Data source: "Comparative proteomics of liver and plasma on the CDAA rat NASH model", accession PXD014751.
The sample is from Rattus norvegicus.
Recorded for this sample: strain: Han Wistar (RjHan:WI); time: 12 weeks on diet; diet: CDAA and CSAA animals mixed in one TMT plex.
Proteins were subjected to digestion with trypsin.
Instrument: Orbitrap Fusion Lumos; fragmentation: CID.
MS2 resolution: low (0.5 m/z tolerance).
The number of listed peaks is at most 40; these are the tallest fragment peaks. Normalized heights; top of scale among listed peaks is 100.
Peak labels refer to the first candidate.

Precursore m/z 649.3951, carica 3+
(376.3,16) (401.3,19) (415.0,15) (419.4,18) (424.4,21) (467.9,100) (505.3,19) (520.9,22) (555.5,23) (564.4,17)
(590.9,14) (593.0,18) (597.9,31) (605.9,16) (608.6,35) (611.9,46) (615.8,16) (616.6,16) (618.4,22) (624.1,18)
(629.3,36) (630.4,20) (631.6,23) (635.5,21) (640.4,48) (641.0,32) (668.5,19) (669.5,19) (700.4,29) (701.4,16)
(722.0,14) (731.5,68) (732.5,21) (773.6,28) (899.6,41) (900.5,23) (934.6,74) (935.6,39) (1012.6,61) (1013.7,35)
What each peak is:
401.3	y3+ +LLR
629.3	y5+ +ID
700.4	y6+ +A
419.4	y7++ +H
934.6	y8+ +P
467.9	y8++
608.6	y11++ +PAL
505.3	b2+ +[TMT6plex]-QF
618.4	b3+ +I
731.5	b4+ +L
415.0	b5++ +P
899.6	b6+ +A
1012.6	b7+ +L
555.5	b8++ +P
624.1	b9++ +H
773.6	b12++ +AID
701.4	y6+ iso1
732.5	b4+ iso1
900.5	b6+ iso1
935.6	y8+ iso1
1013.7	b7+ iso1
Best hit: [TMT6plex]-QFILPALPHAIDLLR
Chance of being right: 99%
Modified residues: a TMT 6/10/11-plex tag on the N-terminus; Formula: C90[13C]4H153N22[15N]O21; Explained intensity: 63%; Backbone bonds with an ion: 10 of 14; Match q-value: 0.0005; Protein: Gephyrin (Gphn, Q03555); Location: 169-183; Neutral mass: 1945.163 Da; Peptide ends: one end was not made by the enzyme